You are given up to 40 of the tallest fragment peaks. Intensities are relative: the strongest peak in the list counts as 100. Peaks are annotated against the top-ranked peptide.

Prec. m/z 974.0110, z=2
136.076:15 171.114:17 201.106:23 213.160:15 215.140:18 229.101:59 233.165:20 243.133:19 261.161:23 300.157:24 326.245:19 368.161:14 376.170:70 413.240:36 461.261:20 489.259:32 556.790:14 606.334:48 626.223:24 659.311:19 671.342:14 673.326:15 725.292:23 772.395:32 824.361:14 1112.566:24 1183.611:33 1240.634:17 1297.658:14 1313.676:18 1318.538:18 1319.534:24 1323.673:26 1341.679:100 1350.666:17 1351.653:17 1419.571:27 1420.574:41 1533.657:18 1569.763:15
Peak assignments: y5 (606.334); b10 (1112.566); b10²⁺ (556.790); b11 (1183.611); b12 (1240.634); b13 (1341.679); b13²⁺ (671.342); b15 (1569.763); y2-H2O (213.160); b13-H2O (1323.673); a13 (1313.676); internal-PMF (376.170)
Assignment: RGQVLEESNVAGTPMFIV, 0.90
Modifications: none
Molecular formula: C85H139N23O27S
Intensity explained: 38%
Backbone bonds with an ion: 5 of 17
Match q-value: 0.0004
Precursor neutral mass: 1946.007 Da
Residues whose order the peaks leave open: R1-V10, P14-M15, F16-V18

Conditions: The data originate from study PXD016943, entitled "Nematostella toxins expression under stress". The biological source of the sample is Nematostella vectensis. Three female polyps per tube frozen in liquid nitrogen, lysed in 8 M urea/400 mM ammonium bicarbonate, centrifuged, BCA assay; 10 µg protein analysed by LC-MS/MS on Q Exactive Plus, label-free quantification, technical triplicates. The sample: material: whole polyps (3 females pooled); strain: North Carolina population; treatment: control (20 °C, normal conditions). The digesting enzyme was trypsin. The method of fragmentation was HCD.